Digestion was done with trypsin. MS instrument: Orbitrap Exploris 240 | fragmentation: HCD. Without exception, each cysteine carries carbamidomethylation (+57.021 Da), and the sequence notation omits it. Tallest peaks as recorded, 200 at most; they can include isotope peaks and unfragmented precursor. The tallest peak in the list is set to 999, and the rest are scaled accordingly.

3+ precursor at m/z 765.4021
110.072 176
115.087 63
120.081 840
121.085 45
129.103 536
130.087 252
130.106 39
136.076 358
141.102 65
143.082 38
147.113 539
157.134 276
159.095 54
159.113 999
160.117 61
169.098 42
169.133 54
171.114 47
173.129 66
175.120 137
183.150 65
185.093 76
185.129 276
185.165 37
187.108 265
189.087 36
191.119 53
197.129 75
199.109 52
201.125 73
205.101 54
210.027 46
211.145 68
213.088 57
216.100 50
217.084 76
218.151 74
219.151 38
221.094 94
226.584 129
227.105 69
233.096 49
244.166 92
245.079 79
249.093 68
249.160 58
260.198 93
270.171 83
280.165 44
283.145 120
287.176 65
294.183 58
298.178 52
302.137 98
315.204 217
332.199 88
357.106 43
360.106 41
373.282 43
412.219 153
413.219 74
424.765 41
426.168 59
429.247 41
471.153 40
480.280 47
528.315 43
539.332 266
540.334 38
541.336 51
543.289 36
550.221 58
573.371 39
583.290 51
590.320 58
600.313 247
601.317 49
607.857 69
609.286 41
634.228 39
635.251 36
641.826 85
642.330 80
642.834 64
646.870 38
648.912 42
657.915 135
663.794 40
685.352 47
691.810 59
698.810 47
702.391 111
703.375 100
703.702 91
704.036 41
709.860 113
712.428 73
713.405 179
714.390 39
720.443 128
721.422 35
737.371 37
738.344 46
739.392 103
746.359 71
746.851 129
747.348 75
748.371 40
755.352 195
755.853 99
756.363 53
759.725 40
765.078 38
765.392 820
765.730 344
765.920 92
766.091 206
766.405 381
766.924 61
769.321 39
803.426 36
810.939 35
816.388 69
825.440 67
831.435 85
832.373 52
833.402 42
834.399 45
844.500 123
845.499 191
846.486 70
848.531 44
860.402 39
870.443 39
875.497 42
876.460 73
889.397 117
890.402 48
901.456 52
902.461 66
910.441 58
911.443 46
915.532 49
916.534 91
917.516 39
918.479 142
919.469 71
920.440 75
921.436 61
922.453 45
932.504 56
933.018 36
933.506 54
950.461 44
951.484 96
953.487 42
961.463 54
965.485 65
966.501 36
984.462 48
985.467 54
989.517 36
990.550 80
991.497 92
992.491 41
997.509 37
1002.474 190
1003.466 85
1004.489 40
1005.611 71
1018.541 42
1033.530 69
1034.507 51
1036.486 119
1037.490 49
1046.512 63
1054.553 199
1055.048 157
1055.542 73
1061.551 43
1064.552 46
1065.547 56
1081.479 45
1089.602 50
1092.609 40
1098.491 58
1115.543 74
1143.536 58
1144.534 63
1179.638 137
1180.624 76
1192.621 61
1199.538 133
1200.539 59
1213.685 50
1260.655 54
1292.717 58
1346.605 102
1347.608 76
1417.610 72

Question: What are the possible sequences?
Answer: SVDEDKTNLLSDEKFAELIK
Confidence in the match: confident

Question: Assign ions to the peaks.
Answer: y1 at 147.11 | y2 at 260.20 | y3 at 373.28 | y5 at 573.37 | y6 at 720.44 | y7 at 848.53 | y7^2+ at 424.77 | y9 at 1092.61 | y10 at 1179.64 | y10^2+ at 590.32 | y11 at 1292.72 | y11^2+ at 646.87 | y14^2+ at 810.94 | y16^2+ at 932.50 | y18^2+ at 1054.55 | b2 at 187.11 | b3 at 302.14 | b8 at 889.40 | b9 at 1002.47 | b10 at 1115.54 | b17^2+ at 961.46 | y1-H2O at 129.10 | y1-NH3 at 130.09 | y8-H2O^2+ at 480.28 | b2-H2O at 169.10 | b9-H2O at 984.46 | b9-NH3 at 985.47 | b19-H2O^2+ at 1065.55 | a2 at 159.11 | parent-NH3^3+ at 759.73 | DED internal at 360.11 | Imm-F at 120.08 | Imm-F 13C at 121.09 | y1-H2O 13C at 130.11 | a2 13C at 160.12 | b8 13C at 890.40 | y18^2+ 13C at 1055.05 | y18^2+ 13C2 at 1055.54